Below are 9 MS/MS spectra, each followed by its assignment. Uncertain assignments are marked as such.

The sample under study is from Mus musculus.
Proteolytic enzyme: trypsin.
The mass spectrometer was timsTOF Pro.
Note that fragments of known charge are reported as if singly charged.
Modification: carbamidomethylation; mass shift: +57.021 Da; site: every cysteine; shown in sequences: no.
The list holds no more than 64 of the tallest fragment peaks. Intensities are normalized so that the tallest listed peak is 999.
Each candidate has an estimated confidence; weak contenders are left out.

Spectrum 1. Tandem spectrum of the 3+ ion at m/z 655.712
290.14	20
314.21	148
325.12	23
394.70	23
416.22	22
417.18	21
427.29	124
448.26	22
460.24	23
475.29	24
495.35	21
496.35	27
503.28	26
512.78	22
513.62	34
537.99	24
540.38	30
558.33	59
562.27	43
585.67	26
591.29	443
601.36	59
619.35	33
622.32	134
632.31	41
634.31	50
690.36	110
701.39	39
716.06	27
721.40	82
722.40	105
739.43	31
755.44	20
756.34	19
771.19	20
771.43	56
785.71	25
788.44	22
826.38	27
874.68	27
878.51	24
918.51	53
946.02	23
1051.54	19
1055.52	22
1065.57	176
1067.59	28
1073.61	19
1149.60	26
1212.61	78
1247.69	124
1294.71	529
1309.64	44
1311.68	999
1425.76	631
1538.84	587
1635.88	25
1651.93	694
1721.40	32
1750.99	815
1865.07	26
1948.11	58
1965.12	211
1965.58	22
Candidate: TLVLLMGK[hydroxyisobutyryl]EGVHGGLINK
Est. probability: 0.40
Lower-ranked matches: none
Peak assignments: 619.35: y11++; 1294.71: y12; 1425.76: y13; 1538.84: y14; 1651.93: y15; 1750.99: y16; 314.21: b3; 427.29: b4; 540.38: b5; 721.40: y7-NH3; 503.28: y10-H2O++; 1965.12: precursor

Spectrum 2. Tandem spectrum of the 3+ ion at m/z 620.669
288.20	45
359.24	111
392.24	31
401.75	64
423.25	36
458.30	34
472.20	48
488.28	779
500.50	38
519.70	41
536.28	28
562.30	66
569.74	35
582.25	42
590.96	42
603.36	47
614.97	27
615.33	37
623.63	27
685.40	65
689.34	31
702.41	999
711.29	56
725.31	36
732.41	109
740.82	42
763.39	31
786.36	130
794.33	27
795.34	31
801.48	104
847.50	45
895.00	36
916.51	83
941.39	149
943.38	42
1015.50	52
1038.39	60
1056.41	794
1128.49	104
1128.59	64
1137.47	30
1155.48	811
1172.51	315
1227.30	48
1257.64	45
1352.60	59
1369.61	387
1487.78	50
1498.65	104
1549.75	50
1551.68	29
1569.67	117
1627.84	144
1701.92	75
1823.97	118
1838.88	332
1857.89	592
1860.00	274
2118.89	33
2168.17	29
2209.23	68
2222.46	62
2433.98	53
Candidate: ASTLLRDEELEEIK[hydroxyisobutyryl]K
Est. probability: 0.20
Lower-ranked matches: ASTLLRDEELEEIKK[hydroxyisobutyryl], 0.15
Positional isomers that this scan does not fully resolve.
Peak assignments (first sequence): 603.36: y4; 732.41: y5; 423.25: y6++; 1487.78: y11; 1701.92: y13; 895.00: y14++; 1015.50: b9; 1128.59: b10; 1257.64: b11; 1860.00: precursor

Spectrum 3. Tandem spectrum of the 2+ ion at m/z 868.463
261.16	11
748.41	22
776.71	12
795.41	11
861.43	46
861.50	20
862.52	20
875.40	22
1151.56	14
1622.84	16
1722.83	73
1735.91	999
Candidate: IK[hydroxyisobutyryl]EKYIDQEELNK
Est. probability: 0.20
Lower-ranked matches: IKEK[hydroxyisobutyryl]YIDQEELNK, 0.20
Positional isomers that this scan does not fully resolve.
Peak assignments (first sequence): 875.40: y7; 1151.56: y9; 1622.84: y12; 748.41: b5; 861.50: b6; 795.41: b12++; 1735.91: precursor

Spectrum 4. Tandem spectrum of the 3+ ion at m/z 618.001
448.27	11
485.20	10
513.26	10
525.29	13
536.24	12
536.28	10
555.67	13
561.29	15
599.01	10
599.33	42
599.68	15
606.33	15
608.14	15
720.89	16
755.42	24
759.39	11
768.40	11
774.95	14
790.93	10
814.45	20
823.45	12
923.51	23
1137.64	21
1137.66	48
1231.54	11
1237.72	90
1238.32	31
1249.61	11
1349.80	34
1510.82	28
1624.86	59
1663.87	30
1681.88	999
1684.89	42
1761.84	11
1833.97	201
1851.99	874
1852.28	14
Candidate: GLGDCLVK[hydroxyisobutyryl]IYKSDGIK
Est. probability: 0.35
Lower-ranked matches: none
Peak assignments: 923.51: y8; 1137.64: y9; 1349.80: y11; 755.42: y12++; 1624.86: y13; 1681.88: y14; 768.40: b13++; 1663.87: y14-H2O; 759.39: b13-H2O++; 1851.99: precursor

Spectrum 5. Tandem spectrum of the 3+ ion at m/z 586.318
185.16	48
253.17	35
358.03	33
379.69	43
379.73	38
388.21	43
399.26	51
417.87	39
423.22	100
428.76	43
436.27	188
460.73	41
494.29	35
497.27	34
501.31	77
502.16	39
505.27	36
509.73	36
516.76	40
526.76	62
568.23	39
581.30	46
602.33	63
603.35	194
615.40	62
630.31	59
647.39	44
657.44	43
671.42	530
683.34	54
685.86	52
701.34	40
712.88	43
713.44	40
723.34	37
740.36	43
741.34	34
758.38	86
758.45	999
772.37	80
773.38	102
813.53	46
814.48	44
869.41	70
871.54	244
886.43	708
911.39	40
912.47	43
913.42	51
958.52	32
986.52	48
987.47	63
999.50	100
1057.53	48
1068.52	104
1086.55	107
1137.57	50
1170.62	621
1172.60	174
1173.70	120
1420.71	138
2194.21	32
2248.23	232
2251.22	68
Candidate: QATK[hydroxyisobutyryl]DAGQISGLNVLR
Est. probability: 0.50
Lower-ranked matches: none
Peak assignments: 501.31: y4; 671.42: y6; 758.45: y7; 379.73: y7++; 871.54: y8; 436.27: y8++; 630.31: b5; 701.34: b6; 758.38: b7; 379.69: b7++; 886.43: b8; 999.50: b9; 1086.55: b10; 685.86: b13++; 497.27: b4-H2O; 683.34: b6-H2O; 740.36: b7-H2O; 741.34: b7-NH3; 869.41: b8-NH3; 1068.52: b10-H2O

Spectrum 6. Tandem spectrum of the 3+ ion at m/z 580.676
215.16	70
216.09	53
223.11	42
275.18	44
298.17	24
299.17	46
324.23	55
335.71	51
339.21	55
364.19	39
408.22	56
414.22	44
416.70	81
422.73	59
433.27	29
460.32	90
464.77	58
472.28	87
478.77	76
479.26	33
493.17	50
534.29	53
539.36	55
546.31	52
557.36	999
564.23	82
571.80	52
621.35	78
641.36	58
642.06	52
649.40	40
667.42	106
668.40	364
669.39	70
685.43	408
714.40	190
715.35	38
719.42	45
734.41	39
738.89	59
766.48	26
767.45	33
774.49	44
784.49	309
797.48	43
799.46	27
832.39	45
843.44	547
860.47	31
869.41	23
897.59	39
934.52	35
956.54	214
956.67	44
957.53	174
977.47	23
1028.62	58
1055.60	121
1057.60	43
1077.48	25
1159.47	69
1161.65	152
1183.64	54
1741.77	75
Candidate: K[hydroxyisobutyryl]KELEEIVQPIISK
Est. probability: 0.70
Lower-ranked matches: KK[hydroxyisobutyryl]ELEEIVQPIISK, 0.20
Positional isomers that this scan does not fully resolve.
From protein: Endoplasmic reticulum chaperone BiP (Hspa5, P20029)
Peak assignments (first sequence): 460.32: y4; 557.36: y5; 685.43: y6; 784.49: y7; 897.59: y8; 472.28: b3; 714.40: b5; 843.44: b6; 956.54: b7; 478.77: b7++; 1055.60: b8; 1183.64: b9; 539.36: y5-H2O; 667.42: y6-H2O; 668.40: y6-NH3; 766.48: y7-H2O

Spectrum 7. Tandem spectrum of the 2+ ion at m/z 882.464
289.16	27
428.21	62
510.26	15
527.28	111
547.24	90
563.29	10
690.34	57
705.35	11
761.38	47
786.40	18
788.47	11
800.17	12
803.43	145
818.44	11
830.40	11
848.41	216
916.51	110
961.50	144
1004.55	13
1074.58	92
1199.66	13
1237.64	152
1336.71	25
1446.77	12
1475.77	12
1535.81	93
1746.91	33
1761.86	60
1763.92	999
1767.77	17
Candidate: VEAQVYILSK[hydroxyisobutyryl]EEGGR
Est. probability: 0.90
Lower-ranked matches: none
Explained intensity: 93%
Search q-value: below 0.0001
From protein: Elongation factor Tu, mitochondrial (Tufm, Q8BFR5)
Peak assignments: 289.16: y3; 547.24: y5; 761.38: y6; 848.41: y7; 961.50: y8; 1074.58: y9; 1237.64: y10; 1336.71: y11; 1535.81: y13; 428.21: b4; 527.28: b5; 690.34: b6; 803.43: b7; 916.51: b8; 1475.77: b12; 830.40: y7-H2O; 1446.77: y12-H2O; 510.26: b5-NH3; 786.40: b7-NH3; 1199.66: b10-H2O; 1763.92: precursor

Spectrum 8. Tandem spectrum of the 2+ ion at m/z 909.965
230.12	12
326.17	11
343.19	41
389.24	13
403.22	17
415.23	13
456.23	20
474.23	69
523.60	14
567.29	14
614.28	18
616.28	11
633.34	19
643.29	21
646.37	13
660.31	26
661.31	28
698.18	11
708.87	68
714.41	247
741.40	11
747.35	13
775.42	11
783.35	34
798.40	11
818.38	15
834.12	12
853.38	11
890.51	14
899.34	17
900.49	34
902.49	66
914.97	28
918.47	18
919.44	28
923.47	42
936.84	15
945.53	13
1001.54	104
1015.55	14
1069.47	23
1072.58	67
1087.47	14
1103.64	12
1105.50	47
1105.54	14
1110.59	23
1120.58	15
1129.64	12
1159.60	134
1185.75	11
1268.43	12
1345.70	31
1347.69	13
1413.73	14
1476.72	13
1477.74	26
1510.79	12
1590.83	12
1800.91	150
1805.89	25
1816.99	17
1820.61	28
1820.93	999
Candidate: QTLMWSATWPK[hydroxyisobutyryl]EVR
Est. probability: 0.85
Lower-ranked matches: none
Explained intensity: 32%
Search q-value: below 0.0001
Peak assignments: 714.41: y5; 900.49: y6; 1001.54: y7; 1072.58: y8; 1159.60: y9; 1345.70: y10; 1476.72: y11; 230.12: b2; 343.19: b3; 474.23: b4; 660.31: b5; 747.35: b6; 818.38: b7; 919.44: b8; 1105.50: b9; 326.17: b3-NH3; 456.23: b4-H2O; 643.29: b5-NH3

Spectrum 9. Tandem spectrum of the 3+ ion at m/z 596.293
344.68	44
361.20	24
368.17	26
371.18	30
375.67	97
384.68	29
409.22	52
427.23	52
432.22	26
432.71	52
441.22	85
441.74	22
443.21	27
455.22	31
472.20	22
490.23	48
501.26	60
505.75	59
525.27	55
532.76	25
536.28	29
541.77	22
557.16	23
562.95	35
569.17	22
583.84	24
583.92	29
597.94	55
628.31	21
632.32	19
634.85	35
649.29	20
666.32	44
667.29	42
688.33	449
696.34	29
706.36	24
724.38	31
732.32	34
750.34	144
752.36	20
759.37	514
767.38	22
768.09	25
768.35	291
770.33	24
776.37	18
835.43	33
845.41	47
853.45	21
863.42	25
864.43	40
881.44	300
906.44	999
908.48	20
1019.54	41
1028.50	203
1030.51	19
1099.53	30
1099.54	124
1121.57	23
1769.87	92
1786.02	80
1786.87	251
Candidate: EHEGK[hydroxyisobutyryl]TIFAYFSGSK
Est. probability: 0.40
Lower-ranked matches: none
Peak assignments: 525.27: y5; 688.33: y6; 759.37: y7; 906.44: y8; 1019.54: y9; 667.29: b5; 768.35: b6; 384.68: b6++; 881.44: b7; 441.22: b7++; 1028.50: b8; 1099.54: b9; 371.18: y7-H2O++; 501.26: y9-H2O++; 752.36: y13-NH3++; 649.29: b5-H2O; 750.34: b6-H2O; 375.67: b6-H2O++; 863.42: b7-H2O; 864.43: b7-NH3; 432.22: b7-H2O++; 432.71: b7-NH3++; 505.75: b8-H2O++; 696.34: b11-H2O++; 853.45: a7; 1786.87: precursor